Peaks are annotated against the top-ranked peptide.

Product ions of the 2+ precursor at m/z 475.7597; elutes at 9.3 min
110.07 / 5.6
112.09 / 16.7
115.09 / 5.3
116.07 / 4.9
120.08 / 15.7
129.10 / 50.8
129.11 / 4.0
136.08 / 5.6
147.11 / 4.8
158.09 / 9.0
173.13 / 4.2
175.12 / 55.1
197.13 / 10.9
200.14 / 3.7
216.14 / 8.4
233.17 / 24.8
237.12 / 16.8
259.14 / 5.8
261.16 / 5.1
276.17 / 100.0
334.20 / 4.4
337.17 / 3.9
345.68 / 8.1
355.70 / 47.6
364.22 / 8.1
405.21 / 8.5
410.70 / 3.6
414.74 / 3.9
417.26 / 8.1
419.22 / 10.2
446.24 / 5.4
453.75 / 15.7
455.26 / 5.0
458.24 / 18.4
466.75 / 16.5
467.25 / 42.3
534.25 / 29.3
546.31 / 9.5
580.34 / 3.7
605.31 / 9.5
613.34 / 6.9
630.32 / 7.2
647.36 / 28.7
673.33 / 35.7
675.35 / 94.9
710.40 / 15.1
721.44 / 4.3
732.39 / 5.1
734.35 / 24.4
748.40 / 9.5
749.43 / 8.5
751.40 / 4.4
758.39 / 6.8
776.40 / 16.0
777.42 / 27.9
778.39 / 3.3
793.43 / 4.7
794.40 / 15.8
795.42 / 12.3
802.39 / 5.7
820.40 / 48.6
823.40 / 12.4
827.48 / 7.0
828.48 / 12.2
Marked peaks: 112.09 (immonium R-NH3), 120.08 (immonium F), 129.11 (immonium R), 158.09 (y1-NH3), 175.12 (y1), 233.17 (a2), 259.14 (y2-NH3), 261.16 (b2), 276.17 (y2), 337.17 (y5-NH3 2+), 345.68 (y5 2+), 405.21 (y3), 410.70 (y6-NH3 2+), 417.26 (b3), 419.22 (y6 2+), 467.25 (prec-NH3 2+), 534.25 (y4), 546.31 (b4), 647.36 (a5), 673.33 (y5-NH3), 675.35 (b5), 748.40 (a6), 758.39 (b6-H2O), 776.40 (b6), 820.40 (y6-NH3)
Candidate: LFREETR [secure]
PTMs: none
Elemental formula: C41H67N13O13
Calculated mass: 949.4981 Da
Error: +7.1 ppm
Intensity explained: 58%
Peptide ends: one end was not made by the enzyme
Order not fixed by the main ion series: none

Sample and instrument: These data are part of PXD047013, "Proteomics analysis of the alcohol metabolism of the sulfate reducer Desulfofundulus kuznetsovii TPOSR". The origin of the sample is Desulfofundulus sp. TPOSR. Sample details: strain: TPOSR (DSM 110707); genome: GCF_011393055.1; material: cells; time: mid-exponential phase. Protein cleavage by trypsin. How were the spectra acquired? On Orbitrap Exploris 480, using HCD.